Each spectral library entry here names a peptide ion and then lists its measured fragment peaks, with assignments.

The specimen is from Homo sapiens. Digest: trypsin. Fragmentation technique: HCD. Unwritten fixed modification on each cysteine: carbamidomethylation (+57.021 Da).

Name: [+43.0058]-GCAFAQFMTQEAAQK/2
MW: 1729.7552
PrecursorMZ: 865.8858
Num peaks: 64
147.1129 4 y1
170.0558 9
185.1644 7
200.1036 3 internal AQ
213.0982 4
213.1598 8
219.1116 3 internal AF
241.0929 55
243.1080 3
258.1451 8 y2-NH3
261.0653 34 b2
289.0960 4
290.1495 3 internal AFA
320.1594 7
332.1017 100 b3
346.2085 12 y3
347.1741 6 internal FAQ
360.1892 3
403.1950 18
417.2457 15 y4
421.2081 13
479.1701 46 b4
516.2809 27
534.2966 14
546.2849 8 y5
550.2059 18 b5
558.3358 30
633.3558 16
634.3668 3
656.3528 3
657.3259 8 y6-NH3
674.3512 12 y6
678.2684 3 b6
695.2979 3
706.8905 3
770.4135 48
775.3966 25 y7
788.4180 3
825.3365 21 b7
845.4593 4
885.4448 7
906.4372 26 y8
909.4311 8
910.4211 3
986.4928 24
1036.4795 7 y9-NH3
1038.4845 3
1053.5039 54 y9
1099.5768 30
1119.5690 11
1164.5387 17 y10-NH3
1177.5953 3
1181.5647 32 y10
1198.6388 21
1217.5802 3
1235.5825 7 y11-NH3
1252.5977 39 y11
1311.7336 7
1399.6610 16 y12
1401.6520 7
1405.6669 8
1412.8015 3
1519.7528 3
1574.7886 4
P(correct): 0.99

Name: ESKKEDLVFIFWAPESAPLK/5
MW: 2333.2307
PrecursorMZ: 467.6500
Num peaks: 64
102.0556 6 a1
103.0547 5
120.0813 100 F immonium
129.1027 29 y1-H2O
130.0655 23
130.0866 12 y1-NH3
131.0814 2 internal SA-CO
133.0864 2
136.0760 3
141.1028 2
147.1133 21 y1
159.0780 2 internal SA
159.0917 24 W immonium
175.0868 9
175.1190 3
179.1290 10 y3++
183.1499 18 internal PL-CO
187.0868 6
199.1077 7 internal PE-CO
201.1237 3
211.1448 9 internal PL
217.0984 2
219.1500 3
227.1026 16 internal PE
229.1549 2
230.1295 3
233.1664 11
253.1022 2
260.1972 13 y2
271.1136 6
277.2169 3
294.2440 7
296.1245 11 internal PES-H2O
303.1071 8
304.1124 10
306.1594 6 internal FW-CO
311.1438 2
314.1344 5 internal PES
331.1393 3
332.1421 13
334.1552 7 internal FW
352.8436 3
357.2502 39 y3
362.2084 2 y7-H2O++
369.1865 17
371.2124 7 y7++
385.1691 2 internal APES
408.8705 2
428.2867 5 y4
442.2504 3
456.2504 2 b4-NH3
515.3192 8 y5
515.7827 8
524.7890 6
529.7837 3 b9-H2O++
572.3227 6
586.8248 2
626.3511 2 y6-H2O
723.3967 2 y7-H2O
741.4083 13 y7
812.4396 9 y8
830.4357 2 b7
929.4897 2 b8
1076.5667 2 b9
P(correct): 0.90

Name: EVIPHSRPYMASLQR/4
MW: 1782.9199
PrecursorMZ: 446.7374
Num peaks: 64
101.0713 23 Q immonium
104.0532 26 M immonium
110.0715 43 H immonium
112.0870 10 R-NH3 immonium
116.0707 12
120.0809 29
129.1022 26
130.0862 17
136.0756 37 Y immonium
143.1178 16
147.1127 34
149.0233 30
149.0439 10
158.0922 13 y1-NH3
166.0612 16
171.1125 21
173.1283 29
175.1188 62 y1
183.1127 54
201.1232 21 a2
207.1245 15 internal PH-CO
235.1191 36 internal PH
260.1963 23
268.1397 10
286.1504 38 y2-NH3
303.1769 79 y2
334.1756 21
355.6891 33
359.0278 28
360.0286 48
361.0258 46
369.6874 28
373.2790 11
397.2082 10
401.2208 9 b7-H2O++
416.2605 41 y3
435.2066 14
443.5614 10
449.2301 21 y11+++
470.7245 12
474.2341 14
476.2564 11
481.5819 12 y12+++
503.2933 51 y4
517.2819 30
527.3304 13
531.2795 37 b9-H2O++
574.3318 27 y5
593.3655 25
596.8015 16 b10-H2O++
604.8121 41 y10++
632.3247 10
664.3397 10 y11-H2O++
664.8354 12 y11-NH3++
673.3423 40 y11++
704.4043 11
705.3900 10
710.3698 12
721.4280 12
721.8695 12 y12++
722.3557 10
738.3640 16 internal PHSRPY
778.4437 100
965.4876 14 y8
P(correct): 0.99

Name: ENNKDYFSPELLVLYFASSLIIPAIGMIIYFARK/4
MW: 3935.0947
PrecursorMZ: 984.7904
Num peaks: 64
120.0818 7 F immonium
136.0766 7 Y immonium
199.1826 3 internal LL-CO
227.1040 12 internal PE
227.1767 8 internal LL
270.1469 3 internal SSL-H2O
282.1838 4 internal IPA
283.1456 4
288.1587 4 internal SSL
313.0270 3
314.1378 4 internal SPE
314.2104 11 internal SLI
340.1908 13 internal PEL
359.1947 4 internal ASSL
401.2442 14 internal SSLI
453.2745 4 internal PELL
472.2809 11
552.3429 8 internal PELLV
583.3319 3 internal PAIGMI
612.7682 10 b10++
619.3520 7
655.3113 4
660.3068 10 b11-H2O++
669.3112 27 b11++
684.3945 7 y5
690.4029 66 y12++
711.8529 3
716.8447 3 b12-H2O++
717.3364 4 b12-NH3++
725.8508 26 b12++
746.9487 16 y13++
766.3770 3 b13-H2O++
766.8852 4 b13-H2O++ M+1
767.3913 5 b13-H2O++ M+2
775.3842 19 b13++
782.4078 4
797.4739 7 y6
803.4871 23 y14++
831.9280 9 b14++
860.0307 4 y15++
860.5283 7 y15++ M+1
893.3887 3 b7-H2O
894.3948 3 b7-H2O M+1
903.5530 10 y16++
911.3964 9 b7
911.5588 3
913.4557 3 b15++
947.0653 20 y17++
980.4174 7 b8-H2O
981.4129 8 b8-NH3
982.5915 19 y18++
998.4287 14 b8
1056.1187 16 y19++
1098.6219 24 y9
1137.6493 23 y20++
1194.1904 14 y21++
1224.5404 8 b10
1337.6165 7 b11
1379.7985 100 y12
1450.6871 4 b12
1451.7139 3
1492.8734 19 y13
1605.9613 7 y14
2624.9456 3
P(correct): 0.99